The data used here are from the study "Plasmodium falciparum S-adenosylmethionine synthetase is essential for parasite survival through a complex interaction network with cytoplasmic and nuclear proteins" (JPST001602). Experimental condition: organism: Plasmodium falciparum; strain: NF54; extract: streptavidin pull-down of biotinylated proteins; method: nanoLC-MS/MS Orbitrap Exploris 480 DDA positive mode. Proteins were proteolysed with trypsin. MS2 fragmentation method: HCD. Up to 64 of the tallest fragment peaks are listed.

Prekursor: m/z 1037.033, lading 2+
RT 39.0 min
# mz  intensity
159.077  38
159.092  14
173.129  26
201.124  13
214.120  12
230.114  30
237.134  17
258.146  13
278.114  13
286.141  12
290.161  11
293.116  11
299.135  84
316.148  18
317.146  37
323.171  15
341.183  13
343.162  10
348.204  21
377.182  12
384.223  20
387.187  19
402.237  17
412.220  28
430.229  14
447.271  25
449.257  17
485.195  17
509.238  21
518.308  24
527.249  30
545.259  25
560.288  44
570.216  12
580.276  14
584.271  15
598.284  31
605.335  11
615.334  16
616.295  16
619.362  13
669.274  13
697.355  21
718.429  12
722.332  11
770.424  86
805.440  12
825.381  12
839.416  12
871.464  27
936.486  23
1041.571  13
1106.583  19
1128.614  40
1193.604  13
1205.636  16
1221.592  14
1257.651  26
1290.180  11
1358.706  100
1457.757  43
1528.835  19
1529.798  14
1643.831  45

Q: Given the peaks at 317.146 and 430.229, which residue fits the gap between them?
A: The gap is 113.083, which matches leucine or isoleucine (L/I), residue mass 113.084.

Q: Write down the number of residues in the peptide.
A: A total of 21 residues.

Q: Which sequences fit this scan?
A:
1. TGASIDAVTESGLTPLHVASF | very strong, 99%

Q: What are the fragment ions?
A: 159.08 is b2, 173.13 is internal SI-CO, 201.12 is internal SI, 230.11 is b3, 237.13 is internal HV, 258.15 is internal SGL, 286.14 is internal DAV, 299.14 is b4-H2O, 317.15 is b4, 348.20 is internal PLH, 387.19 is internal ASID, 402.24 is a5, 412.22 is b5-H2O, 430.23 is b5, 447.27 is internal PLHV, 518.31 is internal PLHVA, 527.25 is b6-H2O, 545.26 is b6, 560.29 is y5, 598.28 is b7-H2O, 616.30 is b7, 697.36 is b8-H2O, 770.42 is y7, 871.46 is y8, 1041.57 is y10, 1128.61 is y11, 1257.65 is y12, 1358.71 is y13, 1457.76 is y14, 1643.83 is y16

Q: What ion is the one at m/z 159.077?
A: At m/z 159.077: b2, corresponding to the first 2 residues (TG), charge 1+.

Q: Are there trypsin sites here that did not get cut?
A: None present.

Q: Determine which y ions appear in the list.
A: y5, y7, y8, y10, y11, y12, y13, y14 and y16.